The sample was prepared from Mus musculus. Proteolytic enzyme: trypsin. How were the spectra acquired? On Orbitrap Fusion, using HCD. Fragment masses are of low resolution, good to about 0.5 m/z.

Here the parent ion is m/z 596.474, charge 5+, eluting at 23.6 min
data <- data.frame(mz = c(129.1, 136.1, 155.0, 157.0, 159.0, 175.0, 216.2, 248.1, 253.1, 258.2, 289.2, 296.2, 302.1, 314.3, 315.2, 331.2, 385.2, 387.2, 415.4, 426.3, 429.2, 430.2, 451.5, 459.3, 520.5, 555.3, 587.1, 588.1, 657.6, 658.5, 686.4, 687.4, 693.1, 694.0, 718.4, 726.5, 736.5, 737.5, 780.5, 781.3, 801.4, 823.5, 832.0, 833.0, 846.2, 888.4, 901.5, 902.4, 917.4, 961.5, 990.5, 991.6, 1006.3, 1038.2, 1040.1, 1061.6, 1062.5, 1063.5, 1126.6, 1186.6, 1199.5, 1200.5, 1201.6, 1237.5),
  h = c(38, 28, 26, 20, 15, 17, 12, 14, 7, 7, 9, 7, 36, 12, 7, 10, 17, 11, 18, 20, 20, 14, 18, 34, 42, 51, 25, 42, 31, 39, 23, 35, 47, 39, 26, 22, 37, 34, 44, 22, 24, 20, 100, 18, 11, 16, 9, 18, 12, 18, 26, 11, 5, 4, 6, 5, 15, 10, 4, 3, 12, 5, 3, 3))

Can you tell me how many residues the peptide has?
25 amino acid residues.

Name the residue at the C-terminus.
Arginine [R].

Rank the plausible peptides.
KENSEVNTPGFLPNHDHSEQYEHNR
Certainty: 0.99

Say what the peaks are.
136.1 → immonium Y
175.0 → y1
258.2 → b2
289.2 → y2
426.3 → y3
459.3 → b4
555.3 → y4
687.4 → b6
693.1 → y17^3
718.4 → y5
726.5 → y11^2
801.4 → b7
832.0 → y13^2
888.4 → y14^2
902.4 → b8
990.5 → y16^2
1062.5 → y8
1063.5 → y8 M+1
1186.6 → b11-NH3
1199.5 → y9
1200.5 → y9 M+1

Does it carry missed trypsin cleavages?
1, after K1.

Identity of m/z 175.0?
Peak m/z 175.0 -> y1: the last residue (R), charge 1+.